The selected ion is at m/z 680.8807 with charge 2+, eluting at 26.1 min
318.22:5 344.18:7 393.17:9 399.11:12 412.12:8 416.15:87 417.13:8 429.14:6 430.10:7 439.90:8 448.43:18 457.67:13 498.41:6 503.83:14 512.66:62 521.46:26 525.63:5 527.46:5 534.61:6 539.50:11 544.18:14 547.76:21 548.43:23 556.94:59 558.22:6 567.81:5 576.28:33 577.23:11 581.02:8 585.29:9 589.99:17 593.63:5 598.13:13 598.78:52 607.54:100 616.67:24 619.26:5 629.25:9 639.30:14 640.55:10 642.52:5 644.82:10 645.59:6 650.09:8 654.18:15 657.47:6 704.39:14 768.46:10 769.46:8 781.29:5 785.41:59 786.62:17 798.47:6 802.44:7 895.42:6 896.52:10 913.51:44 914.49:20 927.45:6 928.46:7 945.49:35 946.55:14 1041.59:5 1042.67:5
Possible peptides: {"RSGDKLKKQATE": 0.99}
PTMs: none
Formula: C56H101N19O20
Monoisotopic mass: 1359.7470 Da
Matched intensity: 57%
Cleavages seen: 8 of 11
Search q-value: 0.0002
From protein: Reticulon-like protein 1 (rtn1, P53694)
Neutral mass: 1359.747 Da
Order not shown by the fragments: R1-D4
Marked peaks: b7(2+) at 393.17; b4-NH3 at 399.11; b4 at 416.15; b4 isotope at 417.13; y4-H2O at 430.10; b9(2+) at 521.46; b5 at 544.18; b10(2+) at 556.94; y5-H2O at 558.22; y5 at 576.28; y5 isotope at 577.23; b11(2+) at 607.54; b6-H2O at 639.30; b6 at 657.47; y6 at 704.39; b7-NH3 at 768.46; b7 at 785.41; b8-H2O at 895.42; b8-NH3 at 896.52; b8 at 913.51; b8 isotope at 914.49; y8-H2O at 927.45; y8-NH3 at 928.46; y8 at 945.49; y8 isotope at 946.55; b9 at 1041.59

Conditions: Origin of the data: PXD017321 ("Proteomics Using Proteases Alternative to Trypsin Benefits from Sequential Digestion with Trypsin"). Species: Schizosaccharomyces pombe OY26. The sample: strain: oy26; material: whole cell lysate; extract: in-gel digest with GluC. Proteins were proteolysed with Glu-C. Mass spectrometer LTQ Orbitrap Elite, fragmentation CID. The fragment scans are low resolution (about ±0.5 m/z).